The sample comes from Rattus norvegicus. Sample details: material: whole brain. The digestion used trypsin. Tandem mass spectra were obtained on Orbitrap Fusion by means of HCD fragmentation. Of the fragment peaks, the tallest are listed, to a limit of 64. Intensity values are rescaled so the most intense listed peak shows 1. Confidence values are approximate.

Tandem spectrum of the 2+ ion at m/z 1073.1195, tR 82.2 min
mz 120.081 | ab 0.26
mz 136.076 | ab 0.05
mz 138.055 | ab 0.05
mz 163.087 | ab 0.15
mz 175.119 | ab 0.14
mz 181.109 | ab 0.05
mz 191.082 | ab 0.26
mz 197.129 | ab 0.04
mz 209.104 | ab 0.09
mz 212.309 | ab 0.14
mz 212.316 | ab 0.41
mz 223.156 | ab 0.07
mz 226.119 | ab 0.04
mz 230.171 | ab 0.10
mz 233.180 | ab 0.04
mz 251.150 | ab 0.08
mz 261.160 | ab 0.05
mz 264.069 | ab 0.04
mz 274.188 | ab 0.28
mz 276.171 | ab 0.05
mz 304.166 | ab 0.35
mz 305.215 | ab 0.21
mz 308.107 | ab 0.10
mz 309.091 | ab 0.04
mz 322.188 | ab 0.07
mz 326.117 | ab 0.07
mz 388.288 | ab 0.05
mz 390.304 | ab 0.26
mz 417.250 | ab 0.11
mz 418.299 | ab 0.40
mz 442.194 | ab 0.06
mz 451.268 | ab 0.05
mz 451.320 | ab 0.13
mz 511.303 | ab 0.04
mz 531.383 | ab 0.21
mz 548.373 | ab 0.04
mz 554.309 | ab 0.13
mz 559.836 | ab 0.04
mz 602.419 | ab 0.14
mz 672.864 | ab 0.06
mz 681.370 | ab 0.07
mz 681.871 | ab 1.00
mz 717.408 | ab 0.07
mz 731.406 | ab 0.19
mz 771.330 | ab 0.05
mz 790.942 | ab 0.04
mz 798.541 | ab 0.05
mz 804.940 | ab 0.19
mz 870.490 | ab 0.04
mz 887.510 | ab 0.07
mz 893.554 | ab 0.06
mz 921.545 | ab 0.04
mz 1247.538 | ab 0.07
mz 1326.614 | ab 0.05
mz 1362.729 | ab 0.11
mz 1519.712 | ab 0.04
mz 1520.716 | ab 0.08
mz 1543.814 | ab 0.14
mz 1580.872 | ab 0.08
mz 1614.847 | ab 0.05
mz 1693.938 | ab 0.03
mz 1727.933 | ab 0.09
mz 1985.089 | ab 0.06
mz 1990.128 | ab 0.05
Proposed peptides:
* [TMTpro]-ILAPVTTEENMQILLR, 90%
Calculated monoisotopic mass: 2144.2200 Da
Precursor error: +2.1 ppm
Share of listed intensity explained: 24%
Bonds covered: 6 of 15
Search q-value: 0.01
Protein match: Chaperone Ric-8B (Ric8b, Q80ZG0)
Location: 79-94
Organism: Rattus norvegicus
Neutral mass: 2144.224 Da
Residues the ladder does not order: P4-V5, T6-E9, N10-L15
Peak assignments:
mz 120.081 | ab 0.26 | id n/a
mz 136.076 | ab 0.05 | id n/a
mz 138.055 | ab 0.05 | id n/a
mz 163.087 | ab 0.15 | id n/a
mz 175.119 | ab 0.14 | id y(1)
mz 181.109 | ab 0.05 | id n/a
mz 191.082 | ab 0.26 | id n/a
mz 197.129 | ab 0.04 | id n/a
mz 209.104 | ab 0.09 | id n/a
mz 212.309 | ab 0.14 | id n/a
mz 212.316 | ab 0.41 | id n/a
mz 223.156 | ab 0.07 | id n/a
mz 226.119 | ab 0.04 | id n/a
mz 230.171 | ab 0.10 | id n/a
mz 233.180 | ab 0.04 | id n/a
mz 251.150 | ab 0.08 | id n/a
mz 261.160 | ab 0.05 | id n/a
mz 264.069 | ab 0.04 | id n/a
mz 274.188 | ab 0.28 | id n/a
mz 276.171 | ab 0.05 | id n/a
mz 304.166 | ab 0.35 | id n/a
mz 305.215 | ab 0.21 | id intact tag
mz 308.107 | ab 0.10 | id n/a
mz 309.091 | ab 0.04 | id n/a
mz 322.188 | ab 0.07 | id n/a
mz 326.117 | ab 0.07 | id n/a
mz 388.288 | ab 0.05 | id n/a
mz 390.304 | ab 0.26 | id a(1)
mz 417.250 | ab 0.11 | id n/a
mz 418.299 | ab 0.40 | id b(1)
mz 442.194 | ab 0.06 | id n/a
mz 451.268 | ab 0.05 | id n/a
mz 451.320 | ab 0.13 | id n/a
mz 511.303 | ab 0.04 | id n/a
mz 531.383 | ab 0.21 | id b(2)
mz 548.373 | ab 0.04 | id n/a
mz 554.309 | ab 0.13 | id n/a
mz 559.836 | ab 0.04 | id n/a
mz 602.419 | ab 0.14 | id b(3)
mz 672.864 | ab 0.06 | id n/a
mz 681.370 | ab 0.07 | id n/a
mz 681.871 | ab 1.00 | id n/a
mz 717.408 | ab 0.07 | id n/a
mz 731.406 | ab 0.19 | id n/a
mz 771.330 | ab 0.05 | id n/a
mz 790.942 | ab 0.04 | id n/a
mz 798.541 | ab 0.05 | id b(5)
mz 804.940 | ab 0.19 | id n/a
mz 870.490 | ab 0.04 | id y(7)-NH3
mz 887.510 | ab 0.07 | id y(7)
mz 893.554 | ab 0.06 | id n/a
mz 921.545 | ab 0.04 | id n/a
mz 1247.538 | ab 0.07 | id n/a
mz 1326.614 | ab 0.05 | id n/a
mz 1362.729 | ab 0.11 | id n/a
mz 1519.712 | ab 0.04 | id n/a
mz 1520.716 | ab 0.08 | id n/a
mz 1543.814 | ab 0.14 | id y(13)
mz 1580.872 | ab 0.08 | id n/a
mz 1614.847 | ab 0.05 | id y(14)
mz 1693.938 | ab 0.03 | id n/a
mz 1727.933 | ab 0.09 | id y(15)
mz 1985.089 | ab 0.06 | id n/a
mz 1990.128 | ab 0.05 | id n/a